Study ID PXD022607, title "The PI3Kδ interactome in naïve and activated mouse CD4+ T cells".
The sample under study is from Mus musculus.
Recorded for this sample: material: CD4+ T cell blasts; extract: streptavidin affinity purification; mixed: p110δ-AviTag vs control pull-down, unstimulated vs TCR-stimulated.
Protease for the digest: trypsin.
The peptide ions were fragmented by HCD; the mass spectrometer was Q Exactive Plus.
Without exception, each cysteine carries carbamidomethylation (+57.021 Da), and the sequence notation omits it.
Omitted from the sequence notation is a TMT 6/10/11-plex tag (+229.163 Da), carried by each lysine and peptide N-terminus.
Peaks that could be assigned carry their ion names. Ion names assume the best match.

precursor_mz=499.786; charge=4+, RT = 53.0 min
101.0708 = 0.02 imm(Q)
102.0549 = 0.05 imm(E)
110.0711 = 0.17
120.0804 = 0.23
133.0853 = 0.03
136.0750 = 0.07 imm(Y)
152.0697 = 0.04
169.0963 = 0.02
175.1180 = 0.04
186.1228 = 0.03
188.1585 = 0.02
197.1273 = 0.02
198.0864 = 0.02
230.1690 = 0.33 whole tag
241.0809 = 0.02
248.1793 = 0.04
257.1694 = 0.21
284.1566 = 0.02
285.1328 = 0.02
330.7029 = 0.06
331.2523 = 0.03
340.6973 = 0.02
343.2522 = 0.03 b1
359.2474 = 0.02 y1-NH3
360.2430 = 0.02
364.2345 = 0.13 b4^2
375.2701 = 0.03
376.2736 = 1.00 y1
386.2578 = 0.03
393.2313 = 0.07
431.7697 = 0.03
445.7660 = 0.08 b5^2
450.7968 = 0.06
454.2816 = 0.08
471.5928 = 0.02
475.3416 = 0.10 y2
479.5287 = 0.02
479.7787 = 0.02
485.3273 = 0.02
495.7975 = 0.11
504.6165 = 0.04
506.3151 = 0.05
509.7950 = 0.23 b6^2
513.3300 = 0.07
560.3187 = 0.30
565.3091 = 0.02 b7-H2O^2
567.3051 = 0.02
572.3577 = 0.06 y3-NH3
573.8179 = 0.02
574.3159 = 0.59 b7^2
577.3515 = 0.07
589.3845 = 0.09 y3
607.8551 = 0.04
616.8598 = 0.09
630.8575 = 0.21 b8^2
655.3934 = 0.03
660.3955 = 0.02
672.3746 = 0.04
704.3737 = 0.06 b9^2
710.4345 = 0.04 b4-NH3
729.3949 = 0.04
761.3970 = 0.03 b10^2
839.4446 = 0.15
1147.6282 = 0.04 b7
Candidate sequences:
1) LLRDYQELM(ox)NVK | firm, 99%
PTMs: oxidation on M9
Share of listed intensity explained: 56%
Cleavages seen: 9 of 11
Organism: Homo sapiens